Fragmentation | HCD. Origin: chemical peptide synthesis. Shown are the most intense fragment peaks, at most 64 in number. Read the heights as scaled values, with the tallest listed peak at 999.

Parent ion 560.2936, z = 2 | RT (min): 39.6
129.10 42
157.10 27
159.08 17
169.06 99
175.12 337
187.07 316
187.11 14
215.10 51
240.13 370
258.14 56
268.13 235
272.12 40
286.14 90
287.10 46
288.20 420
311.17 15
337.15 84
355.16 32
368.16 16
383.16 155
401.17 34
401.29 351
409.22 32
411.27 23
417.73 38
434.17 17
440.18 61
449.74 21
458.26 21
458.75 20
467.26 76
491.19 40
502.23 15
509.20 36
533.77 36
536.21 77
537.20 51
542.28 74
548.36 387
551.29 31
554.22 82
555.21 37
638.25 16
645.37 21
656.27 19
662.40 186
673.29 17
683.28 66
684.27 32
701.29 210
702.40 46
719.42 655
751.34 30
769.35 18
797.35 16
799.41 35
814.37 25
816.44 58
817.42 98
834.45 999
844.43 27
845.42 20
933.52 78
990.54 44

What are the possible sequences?
EGVDGNFLLR
Reliability: 99%

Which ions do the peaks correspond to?
y1 = 175.12 | y2 = 288.20 | y3 = 401.29 | y4 = 548.36 | y5 = 662.40 | y6 = 719.42 | y7 = 834.45 | y7 2+ = 417.73 | y8 = 933.52 | y8 2+ = 467.26 | y9 = 990.54 | b2 = 187.07 | b3 = 286.14 | b4 = 401.17 | y5-NH3 = 645.37 | y6-NH3 = 702.40 | y7-H2O = 816.44 | y7-NH3 = 817.42 | y7-NH3 2+ = 409.22 | y8-H2O 2+ = 458.26 | y8-NH3 2+ = 458.75 | b2-H2O = 169.06 | b3-H2O = 268.13 | b4-H2O = 383.16 | b5-H2O = 440.18 | b6-H2O = 554.22 | b7-H2O = 701.29 | b8-H2O = 814.37 | a2 = 159.08 | a3 = 258.14 | parent-H2O 2+ = 551.29 | int. GV-CO = 129.10 | int. GV = 157.10 | int. VD-CO = 187.11 | int. VD = 215.10 | int. GVD = 272.12 | int. DGN = 287.10 | int. DGNF = 434.17

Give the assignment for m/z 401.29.
mz=401.29; ion=y3; description=the last 3 residues (LLR), charge 1+

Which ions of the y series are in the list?
y1, y2, y3, y4, y5, y6, y7, y8 and y9.

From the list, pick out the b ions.
b2, b3 and b4.